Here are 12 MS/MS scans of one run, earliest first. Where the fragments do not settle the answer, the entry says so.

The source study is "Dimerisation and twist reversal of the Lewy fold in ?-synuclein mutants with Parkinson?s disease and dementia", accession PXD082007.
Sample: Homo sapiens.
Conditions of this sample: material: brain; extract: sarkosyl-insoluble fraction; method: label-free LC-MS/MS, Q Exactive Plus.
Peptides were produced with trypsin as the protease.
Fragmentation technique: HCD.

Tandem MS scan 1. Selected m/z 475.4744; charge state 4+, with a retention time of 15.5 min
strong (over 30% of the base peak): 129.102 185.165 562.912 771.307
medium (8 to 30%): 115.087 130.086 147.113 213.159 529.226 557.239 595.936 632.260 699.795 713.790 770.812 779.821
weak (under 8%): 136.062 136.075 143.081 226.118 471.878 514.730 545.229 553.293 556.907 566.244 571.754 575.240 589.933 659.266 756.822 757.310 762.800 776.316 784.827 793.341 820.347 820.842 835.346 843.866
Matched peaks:
y1 147.113
y8(2+) 514.730
y9(2+) 571.754
y11(3+) 471.878
y13(2+) 793.341
y13(3+) 529.226
y14(2+) 843.866
y14(3+) 562.912
y15(3+) 595.936
b2 213.159
y1-H2O 129.102
y1-NH3 130.086
y13-NH3(2+) 784.827
y14-NH3(2+) 835.346
a2 185.165
imm. Y 136.075
Sequence: LVTGDRN[Deamidated]NSSC[Carbamidomethyl]RNYNK
Probability correct: 65%
Not ruled out: LVTGDRNN[Deamidated]SSC[Carbamidomethyl]RNYNK - 10%; LVTGDR[Deamidated]NNSSC[Carbamidomethyl]RNYNK - 10%
The site of the modification is ambiguous.

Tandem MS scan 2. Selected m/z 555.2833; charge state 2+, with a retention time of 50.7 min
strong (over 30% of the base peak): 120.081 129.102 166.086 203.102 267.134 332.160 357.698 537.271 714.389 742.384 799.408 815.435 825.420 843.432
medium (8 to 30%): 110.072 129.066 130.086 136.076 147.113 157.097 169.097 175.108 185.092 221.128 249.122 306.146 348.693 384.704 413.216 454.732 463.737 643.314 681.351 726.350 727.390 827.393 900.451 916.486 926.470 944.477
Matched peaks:
y1 166.086
y2 267.134
b7 643.314
b8 742.384
b9 843.432
b10 944.477
y2-H2O 249.122
b9-H2O 825.420
b9-H2O(2+) 413.216
b10-H2O 926.470
b10-H2O(2+) 463.737
a8 714.389
a9 815.435
a10 916.486
int(PS-CO) 157.097
int(TT-CO) 175.108
int(PS) 185.092
int(TT) 203.102
imm. F 120.081
Sequence: GPSRASSVTTF
Probability correct: 85%
Not ruled out: none
Explained intensity: 70% | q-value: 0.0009 | Residues the ladder does not order: G1-S7

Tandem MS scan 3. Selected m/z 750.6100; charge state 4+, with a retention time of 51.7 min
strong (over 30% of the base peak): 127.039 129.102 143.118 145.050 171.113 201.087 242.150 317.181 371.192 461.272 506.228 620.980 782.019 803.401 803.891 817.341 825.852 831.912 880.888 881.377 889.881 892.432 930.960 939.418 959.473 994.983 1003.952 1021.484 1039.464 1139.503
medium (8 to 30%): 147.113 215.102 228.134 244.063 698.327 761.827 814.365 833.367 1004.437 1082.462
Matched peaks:
y1 147.113
y15(2+) 698.327
y17(2+) 803.401
y18(2+) 831.912
y20(2+) 930.960
y20(3+) 620.980
y21(2+) 959.473
y22(2+) 994.983
b11(2+) 506.228
b13 1139.503
y1-H2O 129.102
b23-NH3(2+) 1021.484
Sequence: GERGPP[Oxidation]GESGAAGPTGPIGSRGPSGPP[Oxidation]GPDGNK
Probability correct: 30%
Not ruled out: none

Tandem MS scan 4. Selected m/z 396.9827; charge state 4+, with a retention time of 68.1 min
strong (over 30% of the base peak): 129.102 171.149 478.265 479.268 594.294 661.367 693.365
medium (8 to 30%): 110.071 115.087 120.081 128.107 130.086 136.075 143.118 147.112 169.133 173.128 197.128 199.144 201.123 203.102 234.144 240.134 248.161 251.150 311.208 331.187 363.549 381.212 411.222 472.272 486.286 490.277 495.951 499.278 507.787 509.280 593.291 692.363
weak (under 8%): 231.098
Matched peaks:
y1 147.112
y2 248.161
y3 411.222
y5 661.367
y5(2+) 331.187
y8(2+) 507.787
y12(3+) 495.951
b2 201.123
y1-H2O 129.102
y1-NH3 130.086
y8-NH3(2+) 499.278
a2 173.128
int(TEKI) 472.272
imm. H 110.071
imm. Y 136.075
Sequence: VTEKIPVR[Deamidated]HLYTK
Probability correct: 85%
Not ruled out: none
Explained intensity: 33% | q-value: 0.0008 | Residues the ladder does not order: E3-I5, P6-R8, H9-L10

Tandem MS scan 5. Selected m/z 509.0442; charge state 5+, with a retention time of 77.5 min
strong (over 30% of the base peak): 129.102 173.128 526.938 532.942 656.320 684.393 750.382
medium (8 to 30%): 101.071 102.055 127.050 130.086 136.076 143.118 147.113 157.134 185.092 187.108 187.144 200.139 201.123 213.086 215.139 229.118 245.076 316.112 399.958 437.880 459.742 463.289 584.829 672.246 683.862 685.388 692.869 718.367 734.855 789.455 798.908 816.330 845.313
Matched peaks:
y1 147.113
y5 684.393
y7(2+) 463.289
y9(2+) 584.829
y11(2+) 692.869
y12(2+) 750.382
y13(2+) 798.908
y13(3+) 532.942
b8 845.313
y1-H2O 129.102
y1-NH3 130.086
y11-H2O(2+) 683.862
int(DEA) 316.112
int(PDSEQD) 672.246
imm. Q 101.071
imm. E 102.055
Sequence: GDVEEDEAVPDSEQDIKPRFHK isolated at M+1
Probability correct: 90%
Not ruled out: none
Explained intensity: 52% | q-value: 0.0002 | Residues the ladder does not order: G1-A8, S12-E13, Q14-D15, I16-K17, P18-H21

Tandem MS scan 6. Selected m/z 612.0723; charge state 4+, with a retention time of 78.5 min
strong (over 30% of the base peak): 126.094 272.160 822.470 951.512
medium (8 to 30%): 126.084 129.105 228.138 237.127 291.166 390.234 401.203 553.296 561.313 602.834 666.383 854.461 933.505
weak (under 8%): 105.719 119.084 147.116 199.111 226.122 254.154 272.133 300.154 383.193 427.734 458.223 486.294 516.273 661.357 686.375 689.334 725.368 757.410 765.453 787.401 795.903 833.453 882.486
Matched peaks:
y1 147.116
y4 486.294
y6 686.375
y7 757.410
y8 854.461
y8(2+) 427.734
y16(2+) 833.453
b4 458.223
b15(2+) 795.903
b13-NH3(2+) 689.334
b15-NH3(2+) 787.401
Sequence: QLTN[Deamidated]HSPPAPRHGPVPAEAPELK isolated at M+1
Probability correct: 75%
Not ruled out: Q[Deamidated]LTNHSPPAPRHGPVPAEAPELK isolated at M+1 - 10%

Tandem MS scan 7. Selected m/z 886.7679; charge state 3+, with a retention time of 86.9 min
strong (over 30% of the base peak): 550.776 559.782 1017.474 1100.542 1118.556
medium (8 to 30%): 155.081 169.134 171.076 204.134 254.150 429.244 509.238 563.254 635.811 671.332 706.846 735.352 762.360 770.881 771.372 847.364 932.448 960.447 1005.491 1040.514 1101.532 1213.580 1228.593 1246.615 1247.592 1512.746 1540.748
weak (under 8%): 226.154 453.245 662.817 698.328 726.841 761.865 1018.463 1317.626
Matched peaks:
y2 204.134
y5 429.244
y12 1118.556
y12(2+) 559.782
y14 1246.615
b5 563.254
b8 847.364
b9 960.447
b10 1017.474
b10(2+) 509.238
b12 1213.580
b13(2+) 635.811
b14(2+) 671.332
b15(2+) 706.846
b16(2+) 735.352
b17 1540.748
b17(2+) 770.881
y12-NH3 1101.532
b14-NH3(2+) 662.817
b15-NH3(2+) 698.328
b16-NH3(2+) 726.841
b17-H2O(2+) 761.865
b17-NH3(2+) 762.360
b28-H2O(2+) 1247.592
a17 1512.746
int(GP) 155.081
int(P[Oxidation]G) 171.076
int(GPV) 254.150
int(PVGAAG) 453.245
Sequence: GERGYP[Oxidation]GNIGPVGAAGAP[Oxidation]GP[Oxidation]HGP[Oxidation]VGPAGK
Probability correct: 35%
Not ruled out: none

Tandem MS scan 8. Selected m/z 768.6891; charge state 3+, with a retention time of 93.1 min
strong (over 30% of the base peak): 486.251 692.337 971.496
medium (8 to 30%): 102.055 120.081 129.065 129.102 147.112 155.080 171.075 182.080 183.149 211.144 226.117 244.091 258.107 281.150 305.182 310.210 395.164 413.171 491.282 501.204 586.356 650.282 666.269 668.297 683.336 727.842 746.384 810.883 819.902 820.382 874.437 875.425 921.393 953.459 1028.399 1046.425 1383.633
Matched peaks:
y1 147.112
y3 305.182
y6 586.356
y7 746.384
y9 874.437
y10 971.496
y10(2+) 486.251
y16(2+) 692.337
y19(2+) 819.902
b7 666.269
b10 921.393
y1-H2O 129.102
y16-H2O(2+) 683.336
y19-H2O(2+) 810.883
b3-H2O 244.091
int(GA) 129.065
int(PG) 155.080
int(APG) 226.117
int(GAE) 258.107
imm. E 102.055
imm. F 120.081
Sequence: SSSFGAEPSAPGGGGSPGAC[Carbamidomethyl]PALGTK
Probability correct: 90%
Not ruled out: none
Explained intensity: 67% | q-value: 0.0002 | Residues the ladder does not order: S1-E7, P8-A10, P11-S16, G18-A19, P21-L23, G24-T25

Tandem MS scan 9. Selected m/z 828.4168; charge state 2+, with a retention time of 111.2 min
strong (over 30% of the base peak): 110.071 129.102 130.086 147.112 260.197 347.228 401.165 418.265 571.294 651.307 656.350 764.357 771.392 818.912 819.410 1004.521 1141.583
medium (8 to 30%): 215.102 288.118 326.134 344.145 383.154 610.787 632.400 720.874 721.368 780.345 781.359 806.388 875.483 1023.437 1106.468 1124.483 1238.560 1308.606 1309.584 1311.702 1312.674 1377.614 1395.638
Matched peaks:
y1 147.112
y2 260.197
y3 347.228
y4 418.265
y6 632.400
y8 875.483
y9 1004.521
y10 1141.583
y10(2+) 571.294
y12 1311.702
y12(2+) 656.350
y13(2+) 720.874
y14(2+) 771.392
b11 1238.560
b12 1309.584
y1-H2O 129.102
y1-NH3 130.086
b11-H2O(2+) 610.787
parent-H2O(2+) 819.410
int(TEG) 288.118
imm. H 110.071
Sequence: [Carbamyl]-ATEGLHENETLASLK
Probability correct: 80%
Not ruled out: none

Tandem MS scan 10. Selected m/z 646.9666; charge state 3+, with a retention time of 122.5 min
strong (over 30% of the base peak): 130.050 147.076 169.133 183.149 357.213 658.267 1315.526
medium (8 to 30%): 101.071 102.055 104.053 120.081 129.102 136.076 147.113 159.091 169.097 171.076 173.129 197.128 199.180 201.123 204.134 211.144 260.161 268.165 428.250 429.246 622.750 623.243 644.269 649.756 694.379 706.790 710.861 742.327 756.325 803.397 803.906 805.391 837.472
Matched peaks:
y1 147.076
y2 260.161
y3 357.213
y4 428.250
b10(2+) 622.750
b11 1315.526
b11(2+) 658.267
b12(2+) 706.790
b13(2+) 756.325
y1-NH3 130.050
b11-NH3(2+) 649.756
int(AP) 169.097
int(PV-CO) 169.133
int(PL-CO) 183.149
int(PV) 197.128
int(PL) 211.144
int(APV) 268.165
imm. Q 101.071
imm. F 120.081
imm. W 159.091
Sequence: WQNVHFHC[Trioxidation]SGAPVAPLQ
Probability correct: 35%
Not ruled out: none

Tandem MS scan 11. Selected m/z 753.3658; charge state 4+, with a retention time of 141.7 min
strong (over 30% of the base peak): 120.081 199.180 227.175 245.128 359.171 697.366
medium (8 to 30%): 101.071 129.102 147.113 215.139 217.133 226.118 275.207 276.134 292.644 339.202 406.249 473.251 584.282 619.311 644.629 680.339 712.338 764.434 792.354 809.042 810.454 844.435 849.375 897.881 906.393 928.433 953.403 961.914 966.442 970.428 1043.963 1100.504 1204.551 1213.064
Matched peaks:
y1 147.113
y2 275.207
y3 406.249
y6 764.434
y10(2+) 619.311
y12(2+) 712.338
y13(2+) 792.354
y14(2+) 849.375
y15(2+) 906.393
y16(2+) 970.428
y17(2+) 1043.963
y18(2+) 1100.504
y20(2+) 1213.064
y20(3+) 809.042
y23(3+) 928.433
b2 227.175
b7 810.454
y1-H2O 129.102
y15-NH3(2+) 897.881
y16-NH3(2+) 961.914
y20-NH3(2+) 1204.551
a2 199.180
int(PF-CO) 217.133
int(PQ) 226.118
int(PF) 245.128
int(FQ) 276.134
int(PQL) 339.202
int(PFN) 359.171
int(PFNPQ) 584.282
int(PFNPQL) 697.366
imm. Q 101.071
imm. F 120.081
Sequence: LLPFNPQLFQNNC[Carbamidomethyl]GETEQDTEKMKK isolated at M+1
Probability correct: 98%
Not ruled out: none
Explained intensity: 89% | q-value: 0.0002 | Residues the ladder does not order: P3-N5, P6-Q7, G14-E15, T16-D19, T20-K22

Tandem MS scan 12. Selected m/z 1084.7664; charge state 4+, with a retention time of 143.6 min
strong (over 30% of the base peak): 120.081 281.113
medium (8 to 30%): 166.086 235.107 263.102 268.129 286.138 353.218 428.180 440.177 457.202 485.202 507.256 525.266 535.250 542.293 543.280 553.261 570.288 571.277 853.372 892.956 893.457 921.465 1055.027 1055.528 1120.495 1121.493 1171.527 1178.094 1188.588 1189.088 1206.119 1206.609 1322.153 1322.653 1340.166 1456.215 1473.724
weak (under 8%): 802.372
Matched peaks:
y21(2+) 1121.493
b22-H2O(2+) 1189.088
a3 428.180
Sequence: EYYMRLASGNPAIVQDAIVESSEGEAAQQEPEHGEDTIAK isolated at M+3
Probability correct: 50%
Not ruled out: M[Oxidation]FVYLENGQSLNHGMALTIHNKINTAEKPFEC[Carbamidomethyl]HQC[Carbamidomethyl]GK isolated at M+3 - 5%
More than one peptide fits the precursor and some of the fragments.